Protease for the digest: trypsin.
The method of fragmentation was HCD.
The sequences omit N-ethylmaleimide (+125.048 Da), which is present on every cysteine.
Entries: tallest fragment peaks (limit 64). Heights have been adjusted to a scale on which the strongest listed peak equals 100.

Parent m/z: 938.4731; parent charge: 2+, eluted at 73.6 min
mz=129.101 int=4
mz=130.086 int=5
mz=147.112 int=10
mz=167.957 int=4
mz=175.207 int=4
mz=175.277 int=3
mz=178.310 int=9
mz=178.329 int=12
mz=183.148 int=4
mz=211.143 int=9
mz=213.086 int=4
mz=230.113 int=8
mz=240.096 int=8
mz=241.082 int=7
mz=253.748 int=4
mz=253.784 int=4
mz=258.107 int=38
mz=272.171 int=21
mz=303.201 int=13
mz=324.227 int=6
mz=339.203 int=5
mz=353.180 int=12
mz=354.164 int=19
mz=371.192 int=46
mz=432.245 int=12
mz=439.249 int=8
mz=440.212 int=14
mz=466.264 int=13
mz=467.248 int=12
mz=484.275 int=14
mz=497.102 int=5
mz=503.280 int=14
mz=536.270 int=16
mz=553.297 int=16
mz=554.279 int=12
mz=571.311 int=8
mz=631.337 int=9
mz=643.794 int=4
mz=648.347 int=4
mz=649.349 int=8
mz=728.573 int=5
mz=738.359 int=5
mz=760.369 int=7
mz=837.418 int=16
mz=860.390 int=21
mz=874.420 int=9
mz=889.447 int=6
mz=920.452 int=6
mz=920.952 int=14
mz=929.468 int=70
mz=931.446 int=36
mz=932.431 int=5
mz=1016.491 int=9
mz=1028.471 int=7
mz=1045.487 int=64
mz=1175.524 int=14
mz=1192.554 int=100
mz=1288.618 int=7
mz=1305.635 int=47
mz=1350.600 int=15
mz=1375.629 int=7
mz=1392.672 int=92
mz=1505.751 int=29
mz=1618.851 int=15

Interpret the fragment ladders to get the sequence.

Precursor at m/z 938.4731 and 2+, hence neutral mass 1874.932 Da.

y ladder from the C-terminus, baseline water + proton = 19.018:
y1 147.112: +128.094 = K
y ion 303.201: +156.089 = perhaps R, or G + V (order unknown)
y ion 432.245: +129.044 = E
y ion 503.280: +71.035 = A
y ion 631.337: +128.057 = Q
y ion 874.420: +243.083 = perhaps D + Q, or E + N, or G + W (order unknown)
y ion 931.446: +57.026 = G
y ion 1045.487: +114.041 = N
y ion 1192.554: +147.067 = F
y ion 1305.635: +113.081 = L/I
y ion 1392.672: +87.037 = S
y ion 1505.751: +113.079 = L/I
y ion 1618.851: +113.100 = L/I
MH+ minus the last y ion: 257.09 = perhaps E + Q (order unknown)

The b series is read from the N-terminus and starts from a proton (1.007):
b2 258.107: +257.100 = perhaps A + W, or E + Q (order unknown)
b3 371.192: +113.085 = L/I
b4 484.275: +113.083 = L/I
b5 571.311: +87.036 = S

Result: <257.100>LLSLFNG<243.083>QAE<156.089>K, incomplete where a mass is shown. L is written for L/I.

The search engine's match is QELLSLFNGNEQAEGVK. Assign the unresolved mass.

257.100 = QE (calculated 257.101)
243.083 = NE (calculated 243.086)
156.089 = GV (calculated 156.090)
Whole peptide: calculated 1874.937 Da, measured 1874.932.

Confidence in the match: almost certain, 99%
Interpreted peaks: y1 (147.112) | y3 (303.201) | y4 (432.245) | y5 (503.280) | y6 (631.337) | y8 (874.420) | y9 (931.446) | y10 (1045.487) | y11 (1192.554) | y12 (1305.635) | y13 (1392.672) | y14 (1505.751) | y15 (1618.851) | b2 (258.107) | b3 (371.192) | b4 (484.275) | b5 (571.311) | y1-H2O (129.101) | y1-NH3 (130.086) | y10-NH3 (1028.471) | y11-NH3 (1175.524) | y12-NH3 (1288.618) | y13-NH3 (1375.629) | b2-H2O (240.096) | b2-NH3 (241.082) | b3-H2O (353.180) | b3-NH3 (354.164) | b4-H2O (466.264) | b4-NH3 (467.248) | b5-H2O (553.297) | b5-NH3 (554.279) | a2 (230.113) | prec-H2O^2+ (929.468)